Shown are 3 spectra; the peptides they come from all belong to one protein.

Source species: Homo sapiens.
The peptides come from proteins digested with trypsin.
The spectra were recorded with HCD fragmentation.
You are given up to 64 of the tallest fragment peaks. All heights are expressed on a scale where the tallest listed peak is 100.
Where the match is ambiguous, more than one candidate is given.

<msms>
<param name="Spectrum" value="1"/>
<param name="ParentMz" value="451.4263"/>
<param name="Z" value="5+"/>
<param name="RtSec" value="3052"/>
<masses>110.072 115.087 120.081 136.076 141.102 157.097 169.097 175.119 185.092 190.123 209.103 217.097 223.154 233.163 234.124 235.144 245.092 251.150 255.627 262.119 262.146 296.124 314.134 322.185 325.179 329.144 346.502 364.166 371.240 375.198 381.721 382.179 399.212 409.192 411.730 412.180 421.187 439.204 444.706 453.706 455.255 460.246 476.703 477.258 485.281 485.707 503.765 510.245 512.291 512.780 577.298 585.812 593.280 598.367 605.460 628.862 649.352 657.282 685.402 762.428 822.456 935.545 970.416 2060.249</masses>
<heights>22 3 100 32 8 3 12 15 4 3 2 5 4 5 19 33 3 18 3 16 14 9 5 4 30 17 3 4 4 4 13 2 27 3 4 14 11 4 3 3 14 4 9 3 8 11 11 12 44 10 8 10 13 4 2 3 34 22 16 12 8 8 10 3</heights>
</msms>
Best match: PGFHAM(+15.99)PSEIFNFLHLHSR - 99%
Fragment annotation: 110.072 immonium H, 120.081 immonium F, 157.097 internal-PS-CO, 175.119 y1, 185.092 internal-PS, 209.103 internal-HA, 223.154 internal-LH-CO, 234.124 internal-FN-CO, 251.150 internal-LH, 255.627 b5++, 262.119 internal-FN, 262.146 y2, 296.124 internal-PSE-H2O, 314.134 internal-PSE, 325.179 y5++, 329.144 b6++, 381.721 y6++, 382.179 y3-NH3, 399.212 y3, 412.180 b8-H2O++, 421.187 b8++, 439.204 b4, 455.255 y7++, 476.703 b9-H2O++, 485.707 b9++, 503.765 y8-NH3++, 510.245 b5, 512.291 y4, 577.298 y9-NH3++, 585.812 y9++, 593.280 b6-CH4SO, 649.352 y5, 657.282 b6, 762.428 y6, 970.416 b9

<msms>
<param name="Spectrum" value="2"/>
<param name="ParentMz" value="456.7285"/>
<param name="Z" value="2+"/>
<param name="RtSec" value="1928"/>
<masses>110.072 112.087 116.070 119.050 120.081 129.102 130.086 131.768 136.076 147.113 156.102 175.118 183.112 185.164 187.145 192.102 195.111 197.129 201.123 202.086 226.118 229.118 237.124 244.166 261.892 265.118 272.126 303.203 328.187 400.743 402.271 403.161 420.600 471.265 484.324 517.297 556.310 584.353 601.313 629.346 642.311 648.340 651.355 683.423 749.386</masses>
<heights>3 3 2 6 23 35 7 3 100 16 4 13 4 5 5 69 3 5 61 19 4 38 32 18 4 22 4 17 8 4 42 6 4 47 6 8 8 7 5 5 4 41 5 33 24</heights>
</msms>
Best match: YTMDVGVK - 99%
Fragment annotation: 129.102 y1-H2O, 130.086 y1-NH3, 136.076 immonium Y, 147.113 y1, 237.124 a2, 265.118 b2, 272.126 internal-DVG, 303.203 y3, 402.271 y4, 403.161 internal-MDVG, 517.297 y5, 648.340 y6, 749.386 y7

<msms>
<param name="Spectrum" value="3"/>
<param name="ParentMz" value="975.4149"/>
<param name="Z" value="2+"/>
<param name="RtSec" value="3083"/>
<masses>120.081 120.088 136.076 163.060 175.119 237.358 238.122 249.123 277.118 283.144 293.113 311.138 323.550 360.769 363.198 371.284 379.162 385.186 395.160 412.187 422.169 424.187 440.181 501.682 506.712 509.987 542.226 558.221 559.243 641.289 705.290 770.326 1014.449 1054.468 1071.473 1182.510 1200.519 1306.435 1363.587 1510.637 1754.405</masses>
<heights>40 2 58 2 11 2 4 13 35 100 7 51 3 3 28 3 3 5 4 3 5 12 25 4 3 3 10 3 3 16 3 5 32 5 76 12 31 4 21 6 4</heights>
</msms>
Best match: YFEFYEGPFEYN(+0.98)STR - 99%
Fragment annotation: 120.081 immonium F, 136.076 immonium Y, 175.119 y1, 249.123 internal-FE-CO, 277.118 internal-FE, 283.144 a2, 293.113 internal-YE, 311.138 b2, 363.198 y3, 412.187 a3, 422.169 b3-H2O, 424.187 internal-FEF, 440.181 b3, 641.289 y5, 770.326 y6, 1014.449 y8, 1071.473 y9, 1182.510 y10-H2O, 1200.519 y10, 1363.587 y11, 1510.637 y12

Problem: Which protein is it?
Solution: Alpha-2,8-sialyltransferase 8E (ST8SIA5, O15466).

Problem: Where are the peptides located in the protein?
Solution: YFEFYEGPFEYNSTR (45-59), YTMDVGVK (200-207), PGFHAMPSEIFNFLHLHSR (345-363).

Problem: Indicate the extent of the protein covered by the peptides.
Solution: Residues covered: 42; residues in the protein: 376; coverage: 11%.